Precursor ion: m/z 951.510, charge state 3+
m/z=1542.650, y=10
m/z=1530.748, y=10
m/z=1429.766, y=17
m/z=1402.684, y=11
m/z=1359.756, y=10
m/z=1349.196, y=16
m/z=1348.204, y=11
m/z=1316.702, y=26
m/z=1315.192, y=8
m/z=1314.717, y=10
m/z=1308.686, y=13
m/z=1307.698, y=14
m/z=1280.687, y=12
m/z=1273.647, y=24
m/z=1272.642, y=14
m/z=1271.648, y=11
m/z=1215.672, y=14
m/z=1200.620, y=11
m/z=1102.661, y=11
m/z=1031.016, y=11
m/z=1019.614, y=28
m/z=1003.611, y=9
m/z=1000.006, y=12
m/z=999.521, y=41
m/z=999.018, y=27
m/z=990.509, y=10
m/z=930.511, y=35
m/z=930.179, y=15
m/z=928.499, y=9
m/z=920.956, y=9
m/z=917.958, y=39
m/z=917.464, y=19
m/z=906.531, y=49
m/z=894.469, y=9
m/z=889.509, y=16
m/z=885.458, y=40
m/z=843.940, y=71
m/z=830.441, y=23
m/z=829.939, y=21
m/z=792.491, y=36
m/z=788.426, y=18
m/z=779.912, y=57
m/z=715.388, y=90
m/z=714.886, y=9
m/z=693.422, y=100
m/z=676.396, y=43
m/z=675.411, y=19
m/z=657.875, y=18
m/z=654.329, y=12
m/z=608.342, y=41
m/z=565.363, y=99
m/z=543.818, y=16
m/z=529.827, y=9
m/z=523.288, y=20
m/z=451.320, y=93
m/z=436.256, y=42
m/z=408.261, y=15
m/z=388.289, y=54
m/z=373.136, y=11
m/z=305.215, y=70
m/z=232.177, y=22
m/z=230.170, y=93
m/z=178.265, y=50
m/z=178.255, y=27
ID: [TMTpro]-MSMK[TMTpro]EVDEQM[Oxidation]LNVQNK[TMTpro] 99%
Formula: C102[13C]21H209N25[15N]6O38S3; Intensity explained: 62%; Bond coverage: 15 of 15; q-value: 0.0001
Assigned peaks: 305.215 (tag ion) | 373.136 (internal DEQ) | 408.261 (a1) | 436.256 (b1) | 451.320 (y1) | 523.288 (b2) | 543.818 (b4^2) | 565.363 (y2) | 608.342 (b5^2) | 654.329 (b3) | 657.875 (b6^2) | 675.411 (y3-18) | 676.396 (y3-17) | 693.422 (y3) | 715.388 (b7^2) | 779.912 (b8^2) | 792.491 (y4) | 843.940 (b9^2) | 889.509 (y5-17) | 906.531 (y5) | 917.464 (b10^2) | 917.958 (b10^2 isotope) | 930.179 (precursor-64^3) | 930.511 (precursor-64^3 isotope) | 1019.614 (y6) | 1031.016 (b12^2) | 1102.661 (y7-64) | 1200.620 (y15-17^2) | 1215.672 (b5) | 1359.756 (y9-64) | 1429.766 (b7)

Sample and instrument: Source species: Mus musculus. Sample conditions: material: heart. Proteins were proteolysed with trypsin. MS2 spectra: HCD, acquired on Orbitrap Fusion Lumos.